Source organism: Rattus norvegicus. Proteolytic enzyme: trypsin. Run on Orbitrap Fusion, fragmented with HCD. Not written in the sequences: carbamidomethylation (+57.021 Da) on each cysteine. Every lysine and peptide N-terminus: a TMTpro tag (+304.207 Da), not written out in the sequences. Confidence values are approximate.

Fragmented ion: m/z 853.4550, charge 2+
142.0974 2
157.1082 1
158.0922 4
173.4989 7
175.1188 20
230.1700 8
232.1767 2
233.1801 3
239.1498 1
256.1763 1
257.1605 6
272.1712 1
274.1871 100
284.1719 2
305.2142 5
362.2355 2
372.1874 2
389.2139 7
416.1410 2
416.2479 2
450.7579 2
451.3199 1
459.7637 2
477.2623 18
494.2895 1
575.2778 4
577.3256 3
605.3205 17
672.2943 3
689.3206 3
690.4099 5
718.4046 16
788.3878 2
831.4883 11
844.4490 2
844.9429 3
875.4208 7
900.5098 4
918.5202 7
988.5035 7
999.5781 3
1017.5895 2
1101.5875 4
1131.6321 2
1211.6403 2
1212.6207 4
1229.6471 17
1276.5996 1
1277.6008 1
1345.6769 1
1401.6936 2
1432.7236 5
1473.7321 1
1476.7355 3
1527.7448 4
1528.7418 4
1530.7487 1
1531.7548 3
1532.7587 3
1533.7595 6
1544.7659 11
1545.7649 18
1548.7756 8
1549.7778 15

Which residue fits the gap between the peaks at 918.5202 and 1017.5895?
The spacing comes out at 99.0693. That corresponds to valine (V), residue mass 99.0684.

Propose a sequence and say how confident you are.
GDQILSVNGEDVR
Probability: 99%
Competing matches: none

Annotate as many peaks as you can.
157.1082  y1-H2O
158.0922  y1-NH3
175.1188  y1
256.1763  y2-H2O
257.1605  y2-NH3
274.1871  y2
305.2142  tag ion
362.2355  b1
372.1874  y3-NH3
389.2139  y3
416.1410  int NGED
477.2623  b2
575.2778  y5
577.3256  a3
605.3205  b3
672.2943  y6-NH3
689.3206  y6
690.4099  a4
718.4046  b4
788.3878  y7
831.4883  b5
844.4490  prec-H2O^2+
844.9429  prec-NH3^2+
875.4208  y8
900.5098  b6-H2O
918.5202  b6
988.5035  y9
999.5781  b7-H2O
1017.5895  b7
1101.5875  y10
1131.6321  b8
1211.6403  y11-H2O
1212.6207  y11-NH3
1229.6471  y11
1432.7236  b11

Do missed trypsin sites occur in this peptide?
No, none.